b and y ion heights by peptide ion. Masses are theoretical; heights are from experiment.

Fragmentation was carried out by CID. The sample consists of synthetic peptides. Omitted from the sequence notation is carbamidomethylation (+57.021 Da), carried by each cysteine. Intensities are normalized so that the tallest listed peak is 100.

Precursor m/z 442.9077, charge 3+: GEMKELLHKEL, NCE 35
<peaks>
570.826 (int. 100) (y9++)
376.737 (int. 41) (y6++)
526.298 (int. 36) (y4)
598.311 (int. 28) (b10++)
505.306 (int. 22) (y8++)
688.333 (int. 15) (b6)
533.789 (int. 13) (b9++)
187.071 (int. 12) (b2)
263.653 (int. 11) (y4++)
389.239 (int. 11) (y3)
639.382 (int. 10) (y5)
752.466 (int. 9) (y6)
320.195 (int. 6) (y5++)
575.249 (int. 6) (b5)
132.102 (int. 4) (y1)
469.742 (int. 3) (b8++)
801.417 (int. 3) (b7)
881.509 (int. 3) (y7)
261.145 (int. 2) (y2)
318.112 (int. 2) (b3)
401.212 (int. 2) (b7++)
635.347 (int. 2) (y10++)
223.607 (int. 1) (b4++)
</peaks>

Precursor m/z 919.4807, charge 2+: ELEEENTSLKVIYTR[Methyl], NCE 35
<peaks>
665.398 (int. 100) (y5)
793.493 (int. 100) (y6)
1208.700 (int. 91) (y10)
566.330 (int. 89) (y4)
993.609 (int. 86) (y8)
733.896 (int. 75) (y12++)
1094.657 (int. 69) (y9)
798.417 (int. 67) (y13++)
453.246 (int. 58) (y3)
854.959 (int. 48) (y14++)
669.375 (int. 47) (y11++)
906.577 (int. 40) (y7)
1337.742 (int. 38) (y11)
1272.632 (int. 34) (b11)
604.854 (int. 26) (y10++)
1385.716 (int. 26) (b12)
1466.785 (int. 16) (y12)
845.352 (int. 8) (b7)
1045.468 (int. 8) (b9)
630.262 (int. 7) (b5)
372.177 (int. 6) (b3)
744.305 (int. 6) (b6)
290.182 (int. 5) (y2)
501.219 (int. 5) (b4)
453.792 (int. 4) (y7++)
1173.563 (int. 4) (b10)
547.832 (int. 3) (y9++)
932.384 (int. 3) (b8)
1548.779 (int. 3) (b13)
1595.828 (int. 3) (y13)
1649.827 (int. 3) (b14)
587.285 (int. 2) (b10++)
636.820 (int. 2) (b11++)
</peaks>

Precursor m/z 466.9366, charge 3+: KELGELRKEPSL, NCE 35
<peaks>
421.758 (int. 100) (y7++)
635.854 (int. 96) (y11++)
571.332 (int. 46) (y10++)
634.354 (int. 23) (b11++)
557.293 (int. 15) (b5)
590.838 (int. 12) (b10++)
542.311 (int. 8) (b9++)
514.790 (int. 7) (y9++)
316.187 (int. 6) (y3)
428.250 (int. 6) (b4)
445.229 (int. 6) (y4)
219.134 (int. 4) (y2)
413.743 (int. 4) (b7++)
573.324 (int. 4) (y5)
365.216 (int. 3) (y6++)
258.145 (int. 2) (b2)
371.229 (int. 2) (b3)
729.425 (int. 2) (y6)
826.478 (int. 1) (b7)
</peaks>

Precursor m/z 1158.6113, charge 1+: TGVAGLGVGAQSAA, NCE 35
<peaks>
1069.564 (int. 100) (b13)
830.437 (int. 63) (y10)
660.331 (int. 56) (y8)
998.527 (int. 54) (b12)
911.495 (int. 53) (b11)
655.377 (int. 21) (b8)
783.436 (int. 21) (b10)
773.415 (int. 13) (y9)
603.310 (int. 10) (y7)
712.399 (int. 9) (b9)
556.309 (int. 6) (b7)
504.241 (int. 4) (y6)
376.183 (int. 3) (y4)
</peaks>